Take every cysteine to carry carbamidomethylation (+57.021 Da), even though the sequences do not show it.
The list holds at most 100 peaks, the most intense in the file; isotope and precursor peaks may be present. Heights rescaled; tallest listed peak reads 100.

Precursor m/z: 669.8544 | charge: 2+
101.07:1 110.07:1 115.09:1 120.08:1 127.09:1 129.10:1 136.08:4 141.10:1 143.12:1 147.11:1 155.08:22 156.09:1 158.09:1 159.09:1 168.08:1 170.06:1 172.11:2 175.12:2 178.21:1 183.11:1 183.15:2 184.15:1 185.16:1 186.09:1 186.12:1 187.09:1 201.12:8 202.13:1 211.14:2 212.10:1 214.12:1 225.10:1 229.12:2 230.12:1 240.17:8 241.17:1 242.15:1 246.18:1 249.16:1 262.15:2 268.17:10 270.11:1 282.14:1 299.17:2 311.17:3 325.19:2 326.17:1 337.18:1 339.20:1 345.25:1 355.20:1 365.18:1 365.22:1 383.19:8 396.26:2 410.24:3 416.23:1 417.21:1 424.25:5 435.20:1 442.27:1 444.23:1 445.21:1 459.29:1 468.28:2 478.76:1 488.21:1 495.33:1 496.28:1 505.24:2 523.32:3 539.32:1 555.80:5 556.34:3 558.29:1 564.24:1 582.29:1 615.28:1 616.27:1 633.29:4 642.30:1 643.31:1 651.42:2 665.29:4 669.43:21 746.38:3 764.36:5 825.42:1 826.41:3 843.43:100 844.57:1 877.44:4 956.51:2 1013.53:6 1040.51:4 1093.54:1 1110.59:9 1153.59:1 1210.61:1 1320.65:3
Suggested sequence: DLPGIPLQNESR
Confidence: 99%
Alternatives: none
PTMs: none; Matched intensity: 67%; Bond coverage: 9 of 11; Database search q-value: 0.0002; Order not shown by the fragments: D1-L2, N9-E10
What each peak is: 101.07 (Imm-Q); 127.09 (internal PG-CO); 155.08 (internal PG); 156.09 (internal PG isotope); 158.09 (y1-NH3); 175.12 (y1); 183.15 (internal LP-CO); 184.15 (internal LP-CO isotope); 201.12 (a2); 202.13 (a2 isotope); 211.14 (internal LP); 229.12 (b2); 230.12 (b2 isotope); 242.15 (internal LQ); 262.15 (y2); 268.17 (internal LPG); 326.17 (b3); 339.20 (internal PLQ); 355.20 (a4); 365.18 (b4-H2O); 383.19 (b4); 468.28 (a5); 478.76 (y8(2+)); 488.21 (y4-NH3); 496.28 (b5); 505.24 (y4); 555.80 (y10(2+)); 582.29 (internal PLQNE); 615.28 (y5-H2O); 633.29 (y5); 746.38 (y6); 825.42 (y7-H2O); 826.41 (y7-NH3); 843.43 (y7); 956.51 (y8); 1013.53 (y9); 1110.59 (y10)
Further peaks fit a co-eluting peptide: QGLYLVTEMER (2+, m/z 669.84): 186.09 (b2); 299.17 (b3); 435.20 (y3); 564.24 (y4); 665.29 (y5); 764.36 (y6); 877.44 (y7); 1040.51 (y8); 1153.59 (y9); 1210.61 (y10)

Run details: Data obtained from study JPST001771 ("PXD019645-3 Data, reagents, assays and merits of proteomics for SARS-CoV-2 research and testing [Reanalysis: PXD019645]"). Sample details: material: cells. Cleavage enzyme: trypsin. Acquired on Orbitrap Fusion Lumos.